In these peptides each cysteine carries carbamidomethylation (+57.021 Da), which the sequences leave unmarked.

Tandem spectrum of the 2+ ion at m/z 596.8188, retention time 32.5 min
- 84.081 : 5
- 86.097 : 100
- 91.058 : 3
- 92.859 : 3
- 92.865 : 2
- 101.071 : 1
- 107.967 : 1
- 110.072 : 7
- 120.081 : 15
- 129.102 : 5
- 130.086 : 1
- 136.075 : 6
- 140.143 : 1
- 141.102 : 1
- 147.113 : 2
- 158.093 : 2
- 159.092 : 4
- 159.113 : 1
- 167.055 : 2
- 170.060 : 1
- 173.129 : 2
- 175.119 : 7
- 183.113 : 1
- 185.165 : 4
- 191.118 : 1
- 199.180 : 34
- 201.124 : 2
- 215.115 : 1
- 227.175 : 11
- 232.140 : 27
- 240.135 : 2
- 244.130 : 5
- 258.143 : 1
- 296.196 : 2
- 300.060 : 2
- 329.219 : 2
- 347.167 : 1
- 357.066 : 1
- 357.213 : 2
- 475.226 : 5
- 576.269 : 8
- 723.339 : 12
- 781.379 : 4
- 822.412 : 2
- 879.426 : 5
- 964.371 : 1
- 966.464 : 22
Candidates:
  ILSGVFTGADGR (0.99)
Elemental formula: C52H85N15O17
Bond coverage: 9 of 11
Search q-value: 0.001
Protein: Chorismate synthase (aroC, A0A9W6GWF7)
Position in protein: 67-78
Precursor neutral mass: 1191.623 Da
Order not fixed by the main ion series: G8-A9
Annotation: 86.097 is imm. L/I | 120.081 is imm. F | 158.093 is y(1)-NH3 | 173.129 is internal LS-CO | 175.119 is y(1) | 183.113 is internal LS-H2O | 199.180 is a(2) | 201.124 is internal LS | 215.115 is y(2)-NH3 | 227.175 is b(2) | 232.140 is y(2) | 240.135 is internal LSG-H2O | 244.130 is internal SGV | 258.143 is internal LSG | 296.196 is b(3)-H2O | 347.167 is y(3) | 357.213 is internal LSGV | 475.226 is y(5) | 576.269 is y(6) | 723.339 is y(7) | 822.412 is y(8) | 879.426 is y(9) | 966.464 is y(10)

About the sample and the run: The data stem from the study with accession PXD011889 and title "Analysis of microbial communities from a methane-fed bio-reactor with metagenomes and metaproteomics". Urea lysis with sonication, reduction/alkylation, two-step trypsin digestion, high-pH reverse-phase fractionation pooled into four fractions; nanoLC (EASY-nLC 1000) C18 gradient, NSI, Q Exactive Plus data-dependent MS/MS (top 20). Conditions of this sample: organism: bioreactor microbial community (Methylocystis, Pseudoxanthomonas, Meiothermus); treatment: methane with selenate as electron acceptor. Proteins were cut into peptides with trypsin. Spectra from Q Exactive Plus, fragmentation method HCD.